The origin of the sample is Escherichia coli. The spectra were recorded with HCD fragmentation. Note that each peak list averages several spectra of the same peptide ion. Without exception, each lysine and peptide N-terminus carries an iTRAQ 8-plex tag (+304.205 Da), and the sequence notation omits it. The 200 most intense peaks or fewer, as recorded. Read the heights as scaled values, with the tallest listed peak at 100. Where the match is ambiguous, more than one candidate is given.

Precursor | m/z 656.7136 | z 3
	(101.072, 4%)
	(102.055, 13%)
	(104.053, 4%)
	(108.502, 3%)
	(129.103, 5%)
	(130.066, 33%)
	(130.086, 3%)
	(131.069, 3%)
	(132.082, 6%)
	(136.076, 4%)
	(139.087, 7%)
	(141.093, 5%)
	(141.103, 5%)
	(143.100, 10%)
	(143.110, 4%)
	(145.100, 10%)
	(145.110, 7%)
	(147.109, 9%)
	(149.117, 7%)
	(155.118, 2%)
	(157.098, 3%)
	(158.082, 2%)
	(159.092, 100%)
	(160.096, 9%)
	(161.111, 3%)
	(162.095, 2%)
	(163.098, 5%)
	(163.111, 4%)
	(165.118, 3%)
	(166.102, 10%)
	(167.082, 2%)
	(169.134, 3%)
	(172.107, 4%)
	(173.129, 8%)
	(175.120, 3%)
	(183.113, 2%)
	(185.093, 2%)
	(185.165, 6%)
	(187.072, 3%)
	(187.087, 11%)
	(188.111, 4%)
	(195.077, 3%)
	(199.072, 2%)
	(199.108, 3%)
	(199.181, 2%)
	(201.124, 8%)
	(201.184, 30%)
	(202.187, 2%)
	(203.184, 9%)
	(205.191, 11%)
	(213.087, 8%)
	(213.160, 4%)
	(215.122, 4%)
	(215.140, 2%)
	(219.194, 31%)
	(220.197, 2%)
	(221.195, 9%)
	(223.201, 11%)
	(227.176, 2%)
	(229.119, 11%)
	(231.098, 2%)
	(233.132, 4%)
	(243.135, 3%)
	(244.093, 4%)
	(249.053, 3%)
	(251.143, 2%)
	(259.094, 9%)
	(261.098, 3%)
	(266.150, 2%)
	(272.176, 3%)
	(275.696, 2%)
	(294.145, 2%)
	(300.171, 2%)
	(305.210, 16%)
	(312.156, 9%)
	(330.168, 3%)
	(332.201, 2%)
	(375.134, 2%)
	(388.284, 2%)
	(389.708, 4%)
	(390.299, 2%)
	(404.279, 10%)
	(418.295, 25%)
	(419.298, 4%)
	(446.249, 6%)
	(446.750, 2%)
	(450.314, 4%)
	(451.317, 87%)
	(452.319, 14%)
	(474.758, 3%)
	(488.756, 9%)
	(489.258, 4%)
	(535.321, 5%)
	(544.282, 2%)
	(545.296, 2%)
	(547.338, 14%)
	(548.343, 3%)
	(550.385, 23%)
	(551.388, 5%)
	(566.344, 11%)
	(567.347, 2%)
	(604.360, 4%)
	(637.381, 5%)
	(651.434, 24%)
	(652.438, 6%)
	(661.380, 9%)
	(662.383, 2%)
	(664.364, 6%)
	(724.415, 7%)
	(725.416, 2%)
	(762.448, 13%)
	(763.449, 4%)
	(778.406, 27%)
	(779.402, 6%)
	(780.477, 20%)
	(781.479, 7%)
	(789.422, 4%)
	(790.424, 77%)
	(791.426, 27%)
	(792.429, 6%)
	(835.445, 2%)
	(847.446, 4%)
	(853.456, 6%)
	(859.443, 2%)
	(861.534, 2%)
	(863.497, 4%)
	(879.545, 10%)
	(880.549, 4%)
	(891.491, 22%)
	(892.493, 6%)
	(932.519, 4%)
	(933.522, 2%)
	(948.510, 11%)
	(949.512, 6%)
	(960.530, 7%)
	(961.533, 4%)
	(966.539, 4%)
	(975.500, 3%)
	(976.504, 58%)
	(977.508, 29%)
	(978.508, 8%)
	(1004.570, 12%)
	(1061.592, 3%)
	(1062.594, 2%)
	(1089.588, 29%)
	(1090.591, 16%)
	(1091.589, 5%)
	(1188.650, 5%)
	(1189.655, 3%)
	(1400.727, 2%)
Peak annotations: imm. E at 102.055, imm. W at 159.092, imm. W isotope at 160.096, int(TV-CO) at 173.129, int(TV-H2O) at 183.113, int(LV-CO) at 185.165, int(EG) at 187.072, int(TV) at 201.124, int(ET-H2O) at 213.087, int(LV) at 213.160, int(VE) at 229.119, int(ET) at 231.098, int(EGG) at 244.093, int(WL-CO) at 272.176, y2²⁺ at 275.696, int(WL) at 300.171, tag ion at 305.210, int(VET-H2O) at 312.156, int(VET) at 330.168, a1 at 390.299, b1 at 418.295, b1 isotope at 419.298, y1 at 451.317, y1 isotope at 452.319, b2 at 547.338, b2 isotope at 548.343, y2 at 550.385, y2 isotope at 551.388, b3 at 604.360, y3 at 651.434, y3 isotope at 652.438, b4 at 661.380, b4 isotope at 662.383, y4 at 780.477, y4 isotope at 781.479, b5 at 790.424, b5 isotope at 791.426, b5 2nd isotope at 792.429, y5-H2O at 861.534, y5 at 879.545, y5 isotope at 880.549, a6 at 948.510, a6 isotope at 949.512, b6 at 976.504, b6 isotope at 977.508, b6 2nd isotope at 978.508, a7 at 1061.592, a7 isotope at 1062.594, b7 at 1089.588, b7 isotope at 1090.591, b7 2nd isotope at 1091.589, b8 at 1188.650, b8 isotope at 1189.655, b10-H2O at 1400.727
Proposed sequence: IEGGEWLVETVK 99%
Formula: C76[13C]14H146N20[15N]2O26
Bond coverage: 11 of 11